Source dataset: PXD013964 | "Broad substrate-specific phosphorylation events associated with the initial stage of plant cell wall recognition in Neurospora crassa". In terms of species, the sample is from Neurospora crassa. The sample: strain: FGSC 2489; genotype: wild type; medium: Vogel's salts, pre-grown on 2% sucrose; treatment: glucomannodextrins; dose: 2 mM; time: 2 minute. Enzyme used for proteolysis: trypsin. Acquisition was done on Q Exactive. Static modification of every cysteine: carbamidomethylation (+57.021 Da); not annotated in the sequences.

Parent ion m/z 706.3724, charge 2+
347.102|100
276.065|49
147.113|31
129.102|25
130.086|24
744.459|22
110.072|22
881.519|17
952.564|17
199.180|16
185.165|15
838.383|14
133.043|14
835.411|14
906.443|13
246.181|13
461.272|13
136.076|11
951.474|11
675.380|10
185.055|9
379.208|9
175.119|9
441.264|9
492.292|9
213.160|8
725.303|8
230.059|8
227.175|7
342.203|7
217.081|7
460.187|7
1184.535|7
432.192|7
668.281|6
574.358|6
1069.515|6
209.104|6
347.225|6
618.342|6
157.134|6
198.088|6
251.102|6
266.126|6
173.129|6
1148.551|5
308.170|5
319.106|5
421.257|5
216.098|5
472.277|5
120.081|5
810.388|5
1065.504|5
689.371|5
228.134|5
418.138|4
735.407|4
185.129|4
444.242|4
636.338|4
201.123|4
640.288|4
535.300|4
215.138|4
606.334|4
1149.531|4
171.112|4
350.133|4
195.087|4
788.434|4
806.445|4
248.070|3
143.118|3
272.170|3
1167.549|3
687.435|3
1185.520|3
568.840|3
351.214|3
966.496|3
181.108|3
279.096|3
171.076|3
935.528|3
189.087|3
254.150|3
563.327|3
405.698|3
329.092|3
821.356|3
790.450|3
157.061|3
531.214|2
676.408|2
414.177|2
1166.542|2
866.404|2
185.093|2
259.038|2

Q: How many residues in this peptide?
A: Residue count: 13.

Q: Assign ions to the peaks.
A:
147.113  y1
246.181  y2
347.225  y3
461.272  y4
574.358  y5
687.435  y6
744.459  y7
881.519  y8
441.264  y8^2
952.564  y9
568.840  y11^2
276.065  b2
347.102  b3
460.187  b4
531.214  b5
668.281  b6
725.303  b7
838.383  b8
951.474  b9
1065.504  b10
1166.542  b11
129.102  y1-H2O
130.086  y1-NH3
444.242  y4-NH3
935.528  y9-NH3
329.092  b3-H2O
1148.551  b11-H2O
1149.531  b11-NH3
133.043  a1
248.070  a2
319.106  a3
432.192  a4
640.288  a6
810.388  a8
143.118  internal GL-CO
157.134  internal AI-CO
171.112  internal GL
173.129  internal TV-CO
181.108  internal AH-CO
185.129  internal AI
195.087  internal HG
198.088  internal NT-H2O
199.180  internal LI-CO
201.123  internal TV
209.104  internal AH
216.098  internal NT
227.175  internal LI
228.134  internal IN
266.126  internal AHG
308.170  internal HGL
379.208  internal IAHG
421.257  internal HGLI
110.072  imm. H

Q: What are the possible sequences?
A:
1. CDAIAHGLINTVK (0.99)

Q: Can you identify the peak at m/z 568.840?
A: Ion: y11^2. m/z: 568.840. Corresponds to the last 11 residues (AIAHGLINTVK), charge 2+.

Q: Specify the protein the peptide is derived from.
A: Succinate--CoA ligase [ADP-forming] subunit beta, mitochondrial (tca-9, Q9P567), residues 368 to 380.

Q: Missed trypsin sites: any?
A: Missed sites: 0.